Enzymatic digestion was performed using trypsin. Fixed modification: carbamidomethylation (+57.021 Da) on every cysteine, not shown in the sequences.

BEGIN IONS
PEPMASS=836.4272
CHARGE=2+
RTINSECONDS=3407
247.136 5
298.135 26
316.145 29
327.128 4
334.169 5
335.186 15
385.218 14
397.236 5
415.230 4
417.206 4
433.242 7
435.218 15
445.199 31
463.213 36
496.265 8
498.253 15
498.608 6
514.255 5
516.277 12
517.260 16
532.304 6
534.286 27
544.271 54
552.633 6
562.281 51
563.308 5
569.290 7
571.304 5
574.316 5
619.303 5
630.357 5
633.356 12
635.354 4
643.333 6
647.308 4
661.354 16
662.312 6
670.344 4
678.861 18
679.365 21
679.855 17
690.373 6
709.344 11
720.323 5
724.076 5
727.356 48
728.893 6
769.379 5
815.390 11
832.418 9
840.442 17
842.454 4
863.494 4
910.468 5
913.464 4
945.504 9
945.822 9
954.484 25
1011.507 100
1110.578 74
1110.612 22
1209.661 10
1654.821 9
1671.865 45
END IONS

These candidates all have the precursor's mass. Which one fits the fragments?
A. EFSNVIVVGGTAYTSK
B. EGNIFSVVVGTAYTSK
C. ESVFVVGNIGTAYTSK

C fits best. Count of matched b and y ions: 5 for A, 5 for B and 16 for C.

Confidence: 0.99
Peak identities: y4 (498.253) | y5 (569.290) | y6 (670.344) | y7 (727.356) | y8 (840.442) | y9 (954.484) | y10 (1011.507) | y11 (1110.578) | y12 (1209.661) | y13++ (678.861) | b3 (316.145) | b4 (463.213) | b5 (562.281) | b6 (661.354) | b8 (832.418) | b9 (945.504) | y7-H2O (709.344) | b3-H2O (298.135) | b4-H2O (445.199) | b5-H2O (544.271) | b6-H2O (643.333) | b8-NH3 (815.390) | a5 (534.286) | a6 (633.356) | SVFV internal (433.242) | y13++ iso1 (679.365)